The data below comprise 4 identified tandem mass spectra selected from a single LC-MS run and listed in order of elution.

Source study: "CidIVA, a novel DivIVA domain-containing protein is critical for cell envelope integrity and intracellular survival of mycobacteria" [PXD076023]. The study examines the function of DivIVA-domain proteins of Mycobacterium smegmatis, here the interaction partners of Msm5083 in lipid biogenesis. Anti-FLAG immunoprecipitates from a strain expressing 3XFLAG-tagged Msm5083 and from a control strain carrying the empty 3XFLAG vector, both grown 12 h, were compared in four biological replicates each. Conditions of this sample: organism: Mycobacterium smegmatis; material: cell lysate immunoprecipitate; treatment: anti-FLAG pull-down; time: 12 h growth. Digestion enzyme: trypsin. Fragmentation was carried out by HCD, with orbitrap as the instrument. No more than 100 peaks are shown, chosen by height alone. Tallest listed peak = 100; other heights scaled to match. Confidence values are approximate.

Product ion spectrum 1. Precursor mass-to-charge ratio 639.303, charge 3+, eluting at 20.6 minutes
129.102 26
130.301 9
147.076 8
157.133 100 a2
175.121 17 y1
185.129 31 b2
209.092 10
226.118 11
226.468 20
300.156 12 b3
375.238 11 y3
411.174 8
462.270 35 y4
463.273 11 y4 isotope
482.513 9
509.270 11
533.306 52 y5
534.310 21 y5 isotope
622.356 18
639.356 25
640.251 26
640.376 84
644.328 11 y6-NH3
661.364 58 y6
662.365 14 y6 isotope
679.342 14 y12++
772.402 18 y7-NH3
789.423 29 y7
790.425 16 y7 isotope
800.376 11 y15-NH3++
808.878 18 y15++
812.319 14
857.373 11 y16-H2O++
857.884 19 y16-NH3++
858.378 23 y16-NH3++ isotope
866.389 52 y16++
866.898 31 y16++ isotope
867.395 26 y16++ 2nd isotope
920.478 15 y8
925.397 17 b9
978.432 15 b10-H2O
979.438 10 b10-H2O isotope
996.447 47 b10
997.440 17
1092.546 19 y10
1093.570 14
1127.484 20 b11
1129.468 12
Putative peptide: ALDSGDHQTAMQQASSIR - near certain, 99%
Backbone bonds with an ion: 12 of 17

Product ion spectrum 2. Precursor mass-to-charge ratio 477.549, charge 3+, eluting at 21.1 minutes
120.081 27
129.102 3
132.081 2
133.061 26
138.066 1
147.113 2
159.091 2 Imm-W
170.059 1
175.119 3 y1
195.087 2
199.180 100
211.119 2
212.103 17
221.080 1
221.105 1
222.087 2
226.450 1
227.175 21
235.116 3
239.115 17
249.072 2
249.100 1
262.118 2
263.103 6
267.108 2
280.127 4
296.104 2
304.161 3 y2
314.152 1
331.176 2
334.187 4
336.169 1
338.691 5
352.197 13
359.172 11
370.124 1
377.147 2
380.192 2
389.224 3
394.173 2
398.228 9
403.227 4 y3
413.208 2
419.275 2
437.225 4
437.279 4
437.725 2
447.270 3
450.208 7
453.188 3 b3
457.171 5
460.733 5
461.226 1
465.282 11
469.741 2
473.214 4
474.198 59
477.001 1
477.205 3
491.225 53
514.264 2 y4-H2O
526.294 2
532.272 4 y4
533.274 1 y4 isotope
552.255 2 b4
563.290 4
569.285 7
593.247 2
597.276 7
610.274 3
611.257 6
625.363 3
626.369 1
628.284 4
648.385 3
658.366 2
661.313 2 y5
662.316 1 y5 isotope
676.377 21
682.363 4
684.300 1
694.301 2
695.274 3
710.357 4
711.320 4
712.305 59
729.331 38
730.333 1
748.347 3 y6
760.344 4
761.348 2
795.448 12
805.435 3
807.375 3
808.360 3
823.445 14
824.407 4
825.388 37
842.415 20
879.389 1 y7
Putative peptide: WEHVMSEEVER - very likely, 90%
Backbone bonds with an ion: 8 of 10

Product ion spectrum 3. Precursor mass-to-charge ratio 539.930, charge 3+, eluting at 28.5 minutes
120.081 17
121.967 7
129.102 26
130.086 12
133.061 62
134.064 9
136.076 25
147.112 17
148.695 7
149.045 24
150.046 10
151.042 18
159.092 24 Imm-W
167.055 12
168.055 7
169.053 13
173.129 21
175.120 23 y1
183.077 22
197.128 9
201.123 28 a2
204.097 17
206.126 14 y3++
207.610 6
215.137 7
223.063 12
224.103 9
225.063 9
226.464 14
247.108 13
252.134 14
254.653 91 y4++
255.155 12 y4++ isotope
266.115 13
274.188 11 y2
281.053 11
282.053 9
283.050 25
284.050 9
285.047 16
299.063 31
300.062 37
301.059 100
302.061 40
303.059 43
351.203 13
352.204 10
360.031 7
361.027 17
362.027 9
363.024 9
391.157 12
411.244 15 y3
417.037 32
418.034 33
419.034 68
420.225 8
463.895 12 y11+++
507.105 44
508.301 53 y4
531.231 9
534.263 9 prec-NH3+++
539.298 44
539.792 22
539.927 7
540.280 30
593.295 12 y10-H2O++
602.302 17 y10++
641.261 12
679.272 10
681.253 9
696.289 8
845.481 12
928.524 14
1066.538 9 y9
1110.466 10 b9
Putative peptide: IDWHTDLNDPHVR - near certain, 99%
Backbone bonds with an ion: 7 of 12

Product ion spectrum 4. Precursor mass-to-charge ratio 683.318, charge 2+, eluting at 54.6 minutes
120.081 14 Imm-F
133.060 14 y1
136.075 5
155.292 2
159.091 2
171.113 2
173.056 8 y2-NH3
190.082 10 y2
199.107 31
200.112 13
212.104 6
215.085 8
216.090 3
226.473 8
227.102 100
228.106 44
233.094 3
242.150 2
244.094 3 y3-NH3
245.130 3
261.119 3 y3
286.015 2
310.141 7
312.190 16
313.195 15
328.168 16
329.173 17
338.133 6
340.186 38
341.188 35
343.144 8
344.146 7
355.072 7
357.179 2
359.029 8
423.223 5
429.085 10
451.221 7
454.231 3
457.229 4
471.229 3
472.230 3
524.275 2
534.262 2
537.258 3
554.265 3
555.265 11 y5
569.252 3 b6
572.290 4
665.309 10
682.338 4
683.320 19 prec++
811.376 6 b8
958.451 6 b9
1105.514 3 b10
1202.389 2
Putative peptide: DPDGIALEFFAGN - near certain, 99%
Backbone bonds with an ion: 6 of 12